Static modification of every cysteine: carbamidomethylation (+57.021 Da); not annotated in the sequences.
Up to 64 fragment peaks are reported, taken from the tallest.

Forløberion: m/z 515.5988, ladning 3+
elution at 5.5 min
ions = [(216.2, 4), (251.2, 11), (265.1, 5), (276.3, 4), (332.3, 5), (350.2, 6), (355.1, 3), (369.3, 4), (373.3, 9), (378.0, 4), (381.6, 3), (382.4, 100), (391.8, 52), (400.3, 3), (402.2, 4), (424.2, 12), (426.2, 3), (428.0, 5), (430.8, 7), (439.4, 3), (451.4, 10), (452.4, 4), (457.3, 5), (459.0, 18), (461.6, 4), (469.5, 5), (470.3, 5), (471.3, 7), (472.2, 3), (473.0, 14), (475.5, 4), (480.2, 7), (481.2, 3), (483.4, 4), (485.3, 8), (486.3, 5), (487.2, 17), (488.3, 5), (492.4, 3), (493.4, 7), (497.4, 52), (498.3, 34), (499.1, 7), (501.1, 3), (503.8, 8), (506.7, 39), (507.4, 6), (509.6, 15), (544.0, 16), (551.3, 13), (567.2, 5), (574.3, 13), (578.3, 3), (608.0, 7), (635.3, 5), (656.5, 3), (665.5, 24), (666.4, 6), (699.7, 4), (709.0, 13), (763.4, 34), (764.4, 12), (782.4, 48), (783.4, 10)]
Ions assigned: b2 = 216.2, y6-18^2+ = 373.3, y6^2+ = 382.4, b7^2+ = 391.8, b4 = 459.0, p-18^3+ = 509.6, y9^2+ = 544.0, y4 = 551.3, b5-18 = 578.3, y10^2+ = 608.0, y11^2+ = 665.5, y6 = 763.4, y6 iso1 = 764.4, b7 = 782.4, b7 iso1 = 783.4
Candidate: SKDKHADPDFTRK - very strong, 99%
Chemical formula: C66H105N21O22 | Monoisotopic mass: 1543.7743 Da | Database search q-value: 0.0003 | Species: Homo sapiens | Neutral mass: 1543.775 Da | Peptide ends: one end was not made by the enzyme | Order not shown by the fragments: S1-K2, H5-D7, P8-D9, F10-K13

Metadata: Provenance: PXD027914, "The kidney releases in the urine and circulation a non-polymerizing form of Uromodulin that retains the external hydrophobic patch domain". The biological material was derived from Homo sapiens. Recorded for this sample: method: Orbitrap Fusion Lumos, chymotrypsin digest, CID. Digested with chymotrypsin. Fragmentation was carried out by CID. MS2 resolution: low (0.5 m/z tolerance).